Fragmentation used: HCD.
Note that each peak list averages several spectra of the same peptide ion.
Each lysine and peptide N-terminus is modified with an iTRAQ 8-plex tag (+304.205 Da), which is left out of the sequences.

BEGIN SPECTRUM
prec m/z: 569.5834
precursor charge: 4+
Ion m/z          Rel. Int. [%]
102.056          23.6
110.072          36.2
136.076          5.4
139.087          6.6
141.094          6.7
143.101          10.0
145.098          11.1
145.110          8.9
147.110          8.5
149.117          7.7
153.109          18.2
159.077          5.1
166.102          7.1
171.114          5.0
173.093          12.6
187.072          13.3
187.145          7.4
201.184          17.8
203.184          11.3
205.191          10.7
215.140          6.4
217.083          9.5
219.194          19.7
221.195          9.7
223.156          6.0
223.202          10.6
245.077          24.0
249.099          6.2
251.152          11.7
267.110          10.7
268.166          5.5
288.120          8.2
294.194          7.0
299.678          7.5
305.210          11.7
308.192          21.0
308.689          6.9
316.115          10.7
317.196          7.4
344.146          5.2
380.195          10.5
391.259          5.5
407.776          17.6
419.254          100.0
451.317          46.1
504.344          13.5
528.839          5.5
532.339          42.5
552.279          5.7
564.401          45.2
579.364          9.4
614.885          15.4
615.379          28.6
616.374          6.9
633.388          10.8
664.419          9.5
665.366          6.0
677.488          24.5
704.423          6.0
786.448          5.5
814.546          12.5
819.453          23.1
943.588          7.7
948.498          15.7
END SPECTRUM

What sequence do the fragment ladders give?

The neutral mass is 2274.304 Da for the 4+ precursor at m/z 569.5834.

Stepping through the y ions from the C-terminus, beginning from water plus a proton (19.018):
y1 451.317: +432.299 = K(+304.21)
y2 564.401: +113.084 = L/I
y3 677.488: +113.087 = L/I
y4 814.546: +137.058 = H
y5 943.588: +129.042 = E
End of the y ladder to MH+: 1331.72 = a gap of unknown composition

Starting from a proton (1.007), the b series reads from the N-terminus:
b1 419.254: +418.247 = N with the terminal +304.21
b2 532.339: +113.085 = L/I
b3 633.388: +101.049 = T
b4 704.423: +71.035 = A
b5 819.453: +115.030 = D
b6 948.498: +129.045 = E

Between the cleavages of b 948.498 and y 943.588, by the precursor mass: 384.23 = a gap of unknown composition

From these steps alone: NLTADE[384.23 Da]EHLLK. L is written for L/I.

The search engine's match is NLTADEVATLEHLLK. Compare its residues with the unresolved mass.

The gap of 384.23 is VATL, calculated 384.237.
Its calculated mass is 2274.304 Da, and the precursor gives 2274.304.

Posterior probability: 99%
Explained peaks:
- 102.056: immonium E
- 110.072: immonium H
- 145.098: TA-CO internal
- 159.077: AD-CO internal
- 171.114: VA internal
- 173.093: TA internal
- 187.072: AD internal
- 187.145: LT-CO internal
- 215.140: LT internal
- 217.083: DE-CO internal
- 223.156: HL-CO internal
- 245.077: DE internal
- 249.099: EH-H2O internal
- 251.152: HL internal
- 267.110: EH internal
- 288.120: TAD internal
- 305.210: tag ion
- 316.115: ADE internal
- 344.146: DEV internal
- 380.195: LEH internal
- 391.259: a(1)
- 407.776: y(4)^2+
- 419.254: b(1)
- 451.317: y(1)
- 504.344: a(2)
- 528.839: y(6)^2+
- 532.339: b(2)
- 564.401: y(2)
- 579.364: y(7)^2+
- 614.885: y(8)^2+
- 615.379: b(3)-H2O
- 616.374: b(3)-H2O 13C
- 633.388: b(3)
- 664.419: y(9)^2+
- 677.488: y(3)
- 704.423: b(4)
- 786.448: y(11)^2+
- 814.546: y(4)
- 819.453: b(5)
- 943.588: y(5)
- 948.498: b(6)